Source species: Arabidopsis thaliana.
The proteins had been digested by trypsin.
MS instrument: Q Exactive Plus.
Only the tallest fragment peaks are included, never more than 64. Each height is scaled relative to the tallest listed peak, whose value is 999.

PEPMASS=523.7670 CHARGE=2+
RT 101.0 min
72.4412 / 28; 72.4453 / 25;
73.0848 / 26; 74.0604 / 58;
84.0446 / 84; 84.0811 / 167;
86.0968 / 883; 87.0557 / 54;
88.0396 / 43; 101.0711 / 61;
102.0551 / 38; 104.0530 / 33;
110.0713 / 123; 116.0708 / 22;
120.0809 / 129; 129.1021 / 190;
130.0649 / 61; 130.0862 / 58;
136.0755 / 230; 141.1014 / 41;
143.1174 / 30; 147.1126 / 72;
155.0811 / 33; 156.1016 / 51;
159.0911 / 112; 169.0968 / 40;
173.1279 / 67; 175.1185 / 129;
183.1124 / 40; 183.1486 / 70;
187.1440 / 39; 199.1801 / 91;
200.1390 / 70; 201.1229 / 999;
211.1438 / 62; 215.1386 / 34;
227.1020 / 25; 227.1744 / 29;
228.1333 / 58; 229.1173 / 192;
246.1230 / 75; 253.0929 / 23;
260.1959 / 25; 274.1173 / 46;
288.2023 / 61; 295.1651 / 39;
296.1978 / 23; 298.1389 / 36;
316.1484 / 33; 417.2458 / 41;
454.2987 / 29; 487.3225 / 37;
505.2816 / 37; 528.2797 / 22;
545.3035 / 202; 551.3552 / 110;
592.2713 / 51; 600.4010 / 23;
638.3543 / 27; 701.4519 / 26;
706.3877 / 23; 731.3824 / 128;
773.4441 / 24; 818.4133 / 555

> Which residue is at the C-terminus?
The residue is arginine (R).

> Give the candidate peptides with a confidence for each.
DISWQELR
Certainty: 99%

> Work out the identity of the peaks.
84.04 imm. E-18, 86.10 imm. L/I, 88.04 a1, 101.07 imm. Q, 102.06 imm. E, 159.09 imm. W, 175.12 y1, 201.12 a2, 229.12 b2, 246.12 SW-28 internal, 274.12 SW internal, 288.20 y2, 298.14 b3-18, 316.15 b3, 417.25 y3, 528.28 y4-17, 545.30 y4, 731.38 y5, 818.41 y6